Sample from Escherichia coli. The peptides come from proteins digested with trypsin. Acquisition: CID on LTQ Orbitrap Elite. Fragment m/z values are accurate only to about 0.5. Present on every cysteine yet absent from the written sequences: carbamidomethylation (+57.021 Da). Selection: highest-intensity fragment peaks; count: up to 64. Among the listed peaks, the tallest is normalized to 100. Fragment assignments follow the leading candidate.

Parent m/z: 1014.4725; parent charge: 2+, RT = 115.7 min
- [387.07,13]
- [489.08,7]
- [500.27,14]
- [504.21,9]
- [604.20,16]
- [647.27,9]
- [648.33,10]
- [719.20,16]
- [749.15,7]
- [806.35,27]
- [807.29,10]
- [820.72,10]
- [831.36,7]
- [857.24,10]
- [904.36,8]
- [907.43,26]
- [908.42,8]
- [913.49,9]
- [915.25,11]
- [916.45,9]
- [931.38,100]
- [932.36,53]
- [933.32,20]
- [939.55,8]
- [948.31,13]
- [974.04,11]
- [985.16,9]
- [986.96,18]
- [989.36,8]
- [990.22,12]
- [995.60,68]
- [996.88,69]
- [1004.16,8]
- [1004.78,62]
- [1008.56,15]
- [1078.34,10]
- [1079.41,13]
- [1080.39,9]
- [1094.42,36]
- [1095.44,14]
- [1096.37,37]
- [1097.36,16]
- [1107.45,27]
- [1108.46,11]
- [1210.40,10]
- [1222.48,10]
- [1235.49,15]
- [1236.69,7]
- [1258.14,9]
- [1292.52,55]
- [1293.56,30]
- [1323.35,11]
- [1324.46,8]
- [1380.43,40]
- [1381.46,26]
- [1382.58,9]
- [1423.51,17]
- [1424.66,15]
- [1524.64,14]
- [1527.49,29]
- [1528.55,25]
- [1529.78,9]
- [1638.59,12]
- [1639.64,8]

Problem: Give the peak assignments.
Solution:
648.33,y5
806.35,y7
907.43,y8
1008.56,y9
1107.45,y10
1235.49,y11
1292.52,y12
1423.51,y13
1524.64,y14
1638.59,y15
504.21,b4
1222.48,b11
1380.43,b13
904.36,b8-NH3
719.20,y6 or b6-NH3
807.29,y7 13C
908.42,y8 13C
1108.46,y10 13C
1236.69,y11 13C
1293.56,y12 13C
1381.46,b13 13C
1424.66,y13 13C
1639.64,y15 13C

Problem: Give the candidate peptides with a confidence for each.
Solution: NM(+15.99)QNTMGQVTTSAEQMLK
Est. probability: 0.98